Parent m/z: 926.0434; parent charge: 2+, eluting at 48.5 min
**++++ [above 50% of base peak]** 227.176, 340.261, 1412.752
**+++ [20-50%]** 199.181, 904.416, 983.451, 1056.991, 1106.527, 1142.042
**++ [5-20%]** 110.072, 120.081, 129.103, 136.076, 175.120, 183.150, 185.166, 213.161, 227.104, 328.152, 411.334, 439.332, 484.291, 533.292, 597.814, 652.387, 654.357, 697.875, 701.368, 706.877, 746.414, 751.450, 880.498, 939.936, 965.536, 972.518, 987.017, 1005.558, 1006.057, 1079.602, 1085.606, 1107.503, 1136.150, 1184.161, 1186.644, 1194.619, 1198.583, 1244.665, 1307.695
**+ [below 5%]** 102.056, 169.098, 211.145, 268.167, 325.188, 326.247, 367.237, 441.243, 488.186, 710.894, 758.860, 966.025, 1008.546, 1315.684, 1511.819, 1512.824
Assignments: immonium E 102.056; immonium Y 136.076; y1 175.120; int(LV-CO) 185.166; a2 199.181; int(LV) 213.161; int(PE) 227.104; b2 227.176; int(ILV) 326.247; int(PET) 328.152; b3 340.261; a4 411.334; b4 439.332; y12-H2O^2 697.875; y5 701.368; y12^2 706.877; y8 972.518; y9 1085.606; y10 1186.644; y11 1315.684; y12 1412.752; y13 1511.819; y13 M+1 1512.824
Best candidate: LILVPETIGTIYYLSR (0.99)
Modified residues: none; Elemental formula: C88H143N19O24; Monoisotopic mass: 1850.0553 Da; Error: +9.1 ppm; Matched intensity: 49%; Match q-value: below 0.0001; Source protein: Aminopeptidase domain protein (DVU_1387, Q72C97); Protein positions: 226-241; Protein's organism: Nitratidesulfovibrio vulgaris; Measured neutral mass: 1850.072 Da; Stretches of unproven order: G9-I11, Y12-S15
Probably co-isolated: DRVLPAVEQGELLAVFSAGAYGFSMSSQYNSRPR [z=4] - b4 484.291; b7 751.450; b8 880.498; b9 1008.546; b11 1194.619; b12 1307.695

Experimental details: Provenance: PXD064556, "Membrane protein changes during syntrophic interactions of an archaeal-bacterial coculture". Organisms in this study: Nitratidesulfovibrio vulgaris str. Hildenborough and Methanococcus maripaludis S2. Proteolysis: trypsin. For these measurements the instrument was Orbitrap Exploris 480 and fragmentation was done by HCD.